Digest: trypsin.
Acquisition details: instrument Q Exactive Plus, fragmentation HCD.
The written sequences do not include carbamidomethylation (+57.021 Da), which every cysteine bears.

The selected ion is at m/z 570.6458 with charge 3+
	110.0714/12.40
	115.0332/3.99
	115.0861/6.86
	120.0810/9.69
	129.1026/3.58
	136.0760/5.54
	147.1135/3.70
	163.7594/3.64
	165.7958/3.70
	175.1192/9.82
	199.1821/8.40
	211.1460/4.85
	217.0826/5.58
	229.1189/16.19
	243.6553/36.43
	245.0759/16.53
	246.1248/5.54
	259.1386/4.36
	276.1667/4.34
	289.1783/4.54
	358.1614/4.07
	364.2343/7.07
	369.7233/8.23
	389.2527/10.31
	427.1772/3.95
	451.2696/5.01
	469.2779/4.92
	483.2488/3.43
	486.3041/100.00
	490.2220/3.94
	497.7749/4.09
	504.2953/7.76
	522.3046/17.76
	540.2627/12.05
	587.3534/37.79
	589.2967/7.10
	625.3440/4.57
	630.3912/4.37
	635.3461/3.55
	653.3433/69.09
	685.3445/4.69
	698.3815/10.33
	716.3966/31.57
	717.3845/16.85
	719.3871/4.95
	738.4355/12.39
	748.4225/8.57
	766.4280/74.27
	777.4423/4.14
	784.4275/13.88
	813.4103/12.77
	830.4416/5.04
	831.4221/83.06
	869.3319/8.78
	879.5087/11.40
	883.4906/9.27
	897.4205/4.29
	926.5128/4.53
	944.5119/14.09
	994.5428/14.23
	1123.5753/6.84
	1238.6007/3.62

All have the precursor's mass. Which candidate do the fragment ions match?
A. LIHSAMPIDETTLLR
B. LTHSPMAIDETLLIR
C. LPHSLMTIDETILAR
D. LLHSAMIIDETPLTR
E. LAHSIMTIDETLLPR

LLHSAMIIDETPLTR, candidate D. The matched b and y ions number 5 for A, 2 for B, 3 for C, 18 for D and 3 for E.

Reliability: confident
Explained peaks: {"110.07": "imm. H", "175.12": "y(1)", "199.18": "a(2)", "211.15": "internal PL", "217.08": "internal DE-CO", "229.12": "internal ID", "243.66": "y(4)²⁺", "245.08": "internal DE", "259.14": "y(2)-NH3", "276.17": "y(2)", "358.16": "internal IDE", "364.23": "b(3)", "389.25": "y(3)", "427.18": "internal HSAM", "451.27": "b(4)", "469.28": "y(4)-NH3", "486.30": "y(4)", "497.77": "b(9)²⁺", "504.30": "b(5)-H2O", "522.30": "b(5)", "587.35": "y(5)", "653.34": "b(6)", "698.38": "y(6)-H2O", "716.40": "y(6)", "738.44": "a(7)", "748.42": "b(7)-H2O", "766.43": "b(7)", "813.41": "y(7)-H2O", "831.42": "y(7)", "879.51": "b(8)", "944.51": "y(8)", "994.54": "b(9)", "1123.58": "b(10)"}